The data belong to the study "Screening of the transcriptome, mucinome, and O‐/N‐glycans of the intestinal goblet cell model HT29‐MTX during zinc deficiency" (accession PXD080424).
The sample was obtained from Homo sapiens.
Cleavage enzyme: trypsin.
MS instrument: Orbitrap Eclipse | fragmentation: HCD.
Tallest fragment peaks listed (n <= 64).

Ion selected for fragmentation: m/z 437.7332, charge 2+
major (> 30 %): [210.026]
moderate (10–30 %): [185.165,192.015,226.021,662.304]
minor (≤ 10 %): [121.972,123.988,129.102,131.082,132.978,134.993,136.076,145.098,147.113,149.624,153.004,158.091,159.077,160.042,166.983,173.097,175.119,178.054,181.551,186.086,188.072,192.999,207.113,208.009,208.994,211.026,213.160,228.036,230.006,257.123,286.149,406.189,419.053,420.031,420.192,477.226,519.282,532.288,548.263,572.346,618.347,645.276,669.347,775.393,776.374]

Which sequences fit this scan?
VLNAACQR - very high

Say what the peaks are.
m/z 158.091: y(1)-17
m/z 175.119: y(1)
m/z 185.165: a(2)
m/z 213.160: b(2)
m/z 257.123: internal NAA
m/z 286.149: y(2)-17
m/z 406.189: y(3)
m/z 477.226: y(4)
m/z 548.263: y(5)
m/z 645.276: y(6)-17
m/z 662.304: y(6)
m/z 775.393: y(7)

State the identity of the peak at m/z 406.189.
The ion observed at m/z 406.189 is y(3). It represents the last 3 residues (CQR), charge 1+.

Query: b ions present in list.
b2.

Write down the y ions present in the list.
y1, y3, y4, y5, y6 and y7.

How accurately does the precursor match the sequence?
By calculation the m/z is 437.7318, which means an error of +3.2 ppm.